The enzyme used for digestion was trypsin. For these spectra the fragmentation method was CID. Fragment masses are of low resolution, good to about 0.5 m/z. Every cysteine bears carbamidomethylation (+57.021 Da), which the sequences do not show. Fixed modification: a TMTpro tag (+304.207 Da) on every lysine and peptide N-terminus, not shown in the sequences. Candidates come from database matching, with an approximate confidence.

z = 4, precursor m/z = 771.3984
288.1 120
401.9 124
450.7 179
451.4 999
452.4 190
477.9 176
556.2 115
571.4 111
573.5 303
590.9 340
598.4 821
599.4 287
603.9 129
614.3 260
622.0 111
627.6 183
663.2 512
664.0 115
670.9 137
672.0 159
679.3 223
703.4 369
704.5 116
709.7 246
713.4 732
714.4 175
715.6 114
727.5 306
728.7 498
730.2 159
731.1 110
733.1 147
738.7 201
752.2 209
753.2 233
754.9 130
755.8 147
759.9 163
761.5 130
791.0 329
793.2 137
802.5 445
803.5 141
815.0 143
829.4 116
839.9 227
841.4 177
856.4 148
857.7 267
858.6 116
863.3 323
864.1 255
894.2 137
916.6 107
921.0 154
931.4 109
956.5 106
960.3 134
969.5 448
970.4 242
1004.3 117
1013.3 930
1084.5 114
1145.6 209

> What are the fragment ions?
mz,ion
451.4,y1
598.4,y2
713.4,y3
841.4,y4
477.9,y5 2+
590.9,y7 2+
815.0,y11 2+
863.3,y12 2+
921.0,y13 2+
969.5,y14 2+
1084.5,y16 2+
703.4,b4
802.5,b5
916.6,b6
1145.6,b8
452.4,y1 iso1
599.4,y2 iso1
704.5,b4 iso1
714.4,y3 iso1
803.5,b5 iso1

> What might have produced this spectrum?
GDLLVNDNPDPAPLS[Phospho]PELQDFK (prob. 0.99)